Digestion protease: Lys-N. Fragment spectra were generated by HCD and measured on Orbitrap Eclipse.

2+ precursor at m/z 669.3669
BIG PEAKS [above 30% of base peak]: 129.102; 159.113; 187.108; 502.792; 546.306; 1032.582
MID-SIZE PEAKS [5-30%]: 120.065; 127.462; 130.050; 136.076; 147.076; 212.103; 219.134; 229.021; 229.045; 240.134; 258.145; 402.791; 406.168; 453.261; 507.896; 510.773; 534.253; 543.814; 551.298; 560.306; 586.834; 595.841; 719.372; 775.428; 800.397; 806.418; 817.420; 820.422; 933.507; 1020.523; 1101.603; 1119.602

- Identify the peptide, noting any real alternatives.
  {"KEFEGKTLVSVT": "very high, 99%"}

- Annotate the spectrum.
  {"b9": 1032.582, "b10++": 560.306, "b10-H2O++": 551.298, "b2-H2O": 240.134, "b10": 1119.602, "b6": 719.372, "b2": 258.145, "y1": 120.065, "y2": 219.134, "b10-H2O": 1101.603, "b4": 534.253, "b8": 933.507, "b7": 820.422}

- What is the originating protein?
  Putative heat shock protein HSP 90-alpha A4 (HSP90AA4P, Q58FG1), residues 242 to 253; it is shared, with other genes numbering 1.

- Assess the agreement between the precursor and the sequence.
  Calc. m/z 669.3692, error -3.4 ppm.